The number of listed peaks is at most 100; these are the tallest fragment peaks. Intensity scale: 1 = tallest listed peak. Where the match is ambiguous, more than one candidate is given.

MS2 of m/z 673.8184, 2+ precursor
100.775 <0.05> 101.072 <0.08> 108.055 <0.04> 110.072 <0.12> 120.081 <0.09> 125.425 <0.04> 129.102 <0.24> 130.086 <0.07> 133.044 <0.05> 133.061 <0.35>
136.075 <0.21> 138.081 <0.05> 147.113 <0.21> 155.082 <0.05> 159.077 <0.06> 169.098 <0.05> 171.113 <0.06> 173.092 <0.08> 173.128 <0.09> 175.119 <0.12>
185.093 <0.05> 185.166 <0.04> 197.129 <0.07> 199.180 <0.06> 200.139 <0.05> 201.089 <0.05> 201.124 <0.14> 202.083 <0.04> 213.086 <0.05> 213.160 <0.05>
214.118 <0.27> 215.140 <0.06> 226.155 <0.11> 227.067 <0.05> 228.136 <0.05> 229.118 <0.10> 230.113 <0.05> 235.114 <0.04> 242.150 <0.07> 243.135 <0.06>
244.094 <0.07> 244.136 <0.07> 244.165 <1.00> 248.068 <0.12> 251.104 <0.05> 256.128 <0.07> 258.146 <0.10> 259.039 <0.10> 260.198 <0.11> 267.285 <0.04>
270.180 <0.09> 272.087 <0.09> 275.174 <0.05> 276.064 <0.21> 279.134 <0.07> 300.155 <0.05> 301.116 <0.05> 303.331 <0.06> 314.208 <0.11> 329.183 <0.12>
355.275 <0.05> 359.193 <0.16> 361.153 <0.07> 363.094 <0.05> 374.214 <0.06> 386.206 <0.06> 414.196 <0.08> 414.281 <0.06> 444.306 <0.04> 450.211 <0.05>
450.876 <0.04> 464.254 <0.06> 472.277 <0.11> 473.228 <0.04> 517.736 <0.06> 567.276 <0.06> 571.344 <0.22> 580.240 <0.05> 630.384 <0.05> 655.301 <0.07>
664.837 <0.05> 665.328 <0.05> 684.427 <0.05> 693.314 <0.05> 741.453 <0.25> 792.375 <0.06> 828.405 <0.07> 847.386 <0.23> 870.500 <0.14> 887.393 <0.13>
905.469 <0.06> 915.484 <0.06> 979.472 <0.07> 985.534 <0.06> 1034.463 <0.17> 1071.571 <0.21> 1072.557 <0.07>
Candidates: {"DC[+57.0215]SNEGIVIDPK": "very high"}
Modifications: carbamidomethylation on C2
Explained intensity: 37%
Backbone bonds with an ion: 10 of 11
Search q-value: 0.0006
Precursor neutral mass: 1345.622 Da
Fragment matches: 147.113 y1, 244.165 y2, 359.193 y3, 472.277 y4, 571.344 y5, 684.427 y6, 741.453 y7, 870.500 y8, 1071.571 y10, 276.064 b2, 363.094 b3, 129.102 y1-H2O, 130.086 y1-NH3, 226.155 y2-H2O, 248.068 a2, 270.180 internal-GIV, 300.155 internal-EGI, 301.116 internal-NEG, 414.196 internal-NEGI, 133.044 imm(C(cam))

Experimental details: Proteolytic enzyme: trypsin. Fragmentation: HCD.